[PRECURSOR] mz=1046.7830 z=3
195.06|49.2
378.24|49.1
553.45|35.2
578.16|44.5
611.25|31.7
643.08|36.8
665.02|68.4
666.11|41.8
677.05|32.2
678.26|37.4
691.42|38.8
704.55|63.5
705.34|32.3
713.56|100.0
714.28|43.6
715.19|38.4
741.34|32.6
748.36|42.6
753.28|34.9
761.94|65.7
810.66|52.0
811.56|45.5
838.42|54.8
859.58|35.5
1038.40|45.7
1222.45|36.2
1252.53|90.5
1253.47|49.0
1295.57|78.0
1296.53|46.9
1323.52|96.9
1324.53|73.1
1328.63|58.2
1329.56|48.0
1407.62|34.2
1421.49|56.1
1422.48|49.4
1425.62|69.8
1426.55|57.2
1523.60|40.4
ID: unassigned

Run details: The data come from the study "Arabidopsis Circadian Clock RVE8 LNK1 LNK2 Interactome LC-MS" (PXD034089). In terms of species, the sample is from Arabidopsis thaliana. Sample details: material: seedlings; medium: half-strength Murashige and Skoog agar with 1% sucrose; setting: 12 h light:12 h dark, 22 °C; treatment: RVE8-HFC bait; genotype: RVE8p::RVE8-HFC in rve8-1 mutant; time: ZT9. Analysis was carried out on Orbitrap Fusion Lumos. Expect fragment mass errors of up to 0.5 m/z.